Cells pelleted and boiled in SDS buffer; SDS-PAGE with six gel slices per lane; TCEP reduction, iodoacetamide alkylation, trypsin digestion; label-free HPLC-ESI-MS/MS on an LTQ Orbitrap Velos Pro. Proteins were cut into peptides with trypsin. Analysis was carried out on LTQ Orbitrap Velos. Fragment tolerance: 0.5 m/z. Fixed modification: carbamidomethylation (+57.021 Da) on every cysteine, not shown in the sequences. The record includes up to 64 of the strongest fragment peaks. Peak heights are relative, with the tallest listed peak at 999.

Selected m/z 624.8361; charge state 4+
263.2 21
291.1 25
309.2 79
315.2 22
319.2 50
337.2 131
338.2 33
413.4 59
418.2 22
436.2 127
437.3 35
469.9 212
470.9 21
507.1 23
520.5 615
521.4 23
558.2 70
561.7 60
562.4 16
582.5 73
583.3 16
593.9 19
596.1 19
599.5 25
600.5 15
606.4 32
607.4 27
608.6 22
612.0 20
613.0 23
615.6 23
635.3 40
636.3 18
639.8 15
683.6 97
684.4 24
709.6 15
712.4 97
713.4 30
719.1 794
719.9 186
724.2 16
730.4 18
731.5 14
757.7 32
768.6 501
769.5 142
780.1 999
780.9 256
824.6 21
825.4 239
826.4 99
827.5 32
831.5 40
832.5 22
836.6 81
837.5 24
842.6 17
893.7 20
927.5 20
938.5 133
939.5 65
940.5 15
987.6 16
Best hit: IIDGAELLIPM[Oxidation]AGLINKDDELAR, probability 0.90
Formula: C109H186N28O36S | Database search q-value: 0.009 | Measured neutral mass: 2495.315 Da | Order not shown by the fragments: I1-D3, G4-L8, P10-I15, N16-R23
Peak identities: 780.1 y14^2 | 719.1 y20^3 | 520.5 y14^3 | 768.6 b15^2 | 825.4 b8 | 469.9 b9^2 or b5 | 938.5 b9 | 826.4 b8 M+1 | 712.4 b7 or b14^2 | 836.6 y15^2 | 939.5 b9 M+1